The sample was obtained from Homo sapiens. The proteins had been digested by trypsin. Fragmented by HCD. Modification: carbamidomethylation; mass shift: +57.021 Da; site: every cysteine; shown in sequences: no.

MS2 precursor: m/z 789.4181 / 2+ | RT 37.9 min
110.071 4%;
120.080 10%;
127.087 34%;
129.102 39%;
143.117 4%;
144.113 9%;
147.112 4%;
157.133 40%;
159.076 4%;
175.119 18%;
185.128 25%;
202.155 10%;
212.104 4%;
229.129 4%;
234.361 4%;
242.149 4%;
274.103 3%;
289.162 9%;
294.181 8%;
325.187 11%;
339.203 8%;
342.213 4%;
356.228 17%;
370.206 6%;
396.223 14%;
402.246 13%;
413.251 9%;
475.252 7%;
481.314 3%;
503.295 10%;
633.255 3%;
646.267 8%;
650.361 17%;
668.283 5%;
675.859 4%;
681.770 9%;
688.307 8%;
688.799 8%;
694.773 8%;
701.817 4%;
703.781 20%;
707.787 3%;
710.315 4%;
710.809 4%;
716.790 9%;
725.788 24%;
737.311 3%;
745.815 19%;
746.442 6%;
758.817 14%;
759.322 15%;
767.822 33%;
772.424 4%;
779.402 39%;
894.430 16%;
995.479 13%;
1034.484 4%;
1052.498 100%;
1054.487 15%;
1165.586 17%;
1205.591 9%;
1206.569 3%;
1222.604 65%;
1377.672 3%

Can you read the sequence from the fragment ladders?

Precursor record: m/z 789.4181 | charge 2+ | neutral mass 1576.822 Da.

y ions read from the C-terminal end; the starting point is water plus a proton (19.018):
y1 175.119: +156.101 = R
y2 289.162: +114.043 = N
y3 402.246: +113.084 = L/I
y4 503.295: +101.049 = T
y5 650.361: +147.066 = F
y6 779.402: +129.041 = E
y7 894.430: +115.028 = D
y8 995.479: +101.049 = T
y9 1052.498: +57.019 = G
y10 1165.586: +113.088 = L/I
y11 1222.604: +57.018 = G
Between the last y ion and the whole peptide (MH+): 355.22 = an unread stretch

b series, reading in from the N-terminus, initial value a proton (1.007):
b? 356.228: +355.221 = an unread stretch
b? 413.251: +57.023 = G

Reading, N- to C-terminus: <355.221>GLGTDEFTLNR (unresolved stretches are given as masses). L = Leu or Ile.

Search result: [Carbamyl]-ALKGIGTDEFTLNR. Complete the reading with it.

- [Carbamyl]-ALK: calculated 355.222, observed 355.221
Total: 1576.821 Da calculated, 1576.822 Da from the precursor.

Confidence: confident, 99%
Ions assigned: imm(F) 120.080 | internal GT 159.076 | y_1 175.119 | internal GTD 274.103 | y_2 289.162 | b_3-NH3 339.203 | b_3 356.228 | b_4-NH3 396.223 | y_3 402.246 | b_4 413.251 | y_4 503.295 | y_5 650.361 | y_12^2+ 675.859 | y_6 779.402 | y_7 894.430 | y_8 995.479 | y_9-H2O 1034.484 | y_9 1052.498 | y_10 1165.586 | y_11 1222.604